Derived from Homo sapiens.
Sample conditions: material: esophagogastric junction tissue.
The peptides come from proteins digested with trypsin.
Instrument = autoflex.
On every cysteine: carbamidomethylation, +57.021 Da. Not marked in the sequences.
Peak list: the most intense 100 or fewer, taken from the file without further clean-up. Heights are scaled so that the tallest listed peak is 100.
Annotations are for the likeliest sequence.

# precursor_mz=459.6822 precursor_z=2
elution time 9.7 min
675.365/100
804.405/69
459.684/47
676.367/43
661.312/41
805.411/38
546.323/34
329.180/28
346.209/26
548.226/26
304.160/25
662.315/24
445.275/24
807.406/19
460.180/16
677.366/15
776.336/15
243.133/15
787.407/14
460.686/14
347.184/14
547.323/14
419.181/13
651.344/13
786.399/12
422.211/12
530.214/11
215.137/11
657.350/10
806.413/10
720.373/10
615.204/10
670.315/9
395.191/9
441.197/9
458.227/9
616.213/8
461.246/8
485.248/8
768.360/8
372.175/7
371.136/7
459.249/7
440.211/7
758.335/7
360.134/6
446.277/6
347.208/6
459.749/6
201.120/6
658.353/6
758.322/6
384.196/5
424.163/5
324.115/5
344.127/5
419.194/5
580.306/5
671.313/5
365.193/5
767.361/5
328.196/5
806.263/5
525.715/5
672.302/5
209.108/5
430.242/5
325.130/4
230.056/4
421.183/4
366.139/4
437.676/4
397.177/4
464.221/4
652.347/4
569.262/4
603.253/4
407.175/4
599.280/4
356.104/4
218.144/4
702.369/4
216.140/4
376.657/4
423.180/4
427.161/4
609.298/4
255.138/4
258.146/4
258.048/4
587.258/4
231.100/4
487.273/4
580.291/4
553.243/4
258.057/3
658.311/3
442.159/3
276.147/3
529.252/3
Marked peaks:
- 304.16: y2 +ER
- 419.18: y3 +D
- 548.23: y4 +E
- 661.31: y5 +L
- 758.34: y6 +D(-h2o)
- 258.06: b2 +CD(-h2o)
- 371.14: b3 +L
- 615.20: b5 +ED
- 530.21: y4-H2O
- 230.06: a2
- 459.68: precursor²⁺
- 662.32: y5 isotope
Interpretation: CD(-h2o)LEDER
How sure: 0.90
Mods: dehydration on D2 | Mass error: -5.5 ppm | Intensity explained: 20% | Cleavages seen: 5 of 6 | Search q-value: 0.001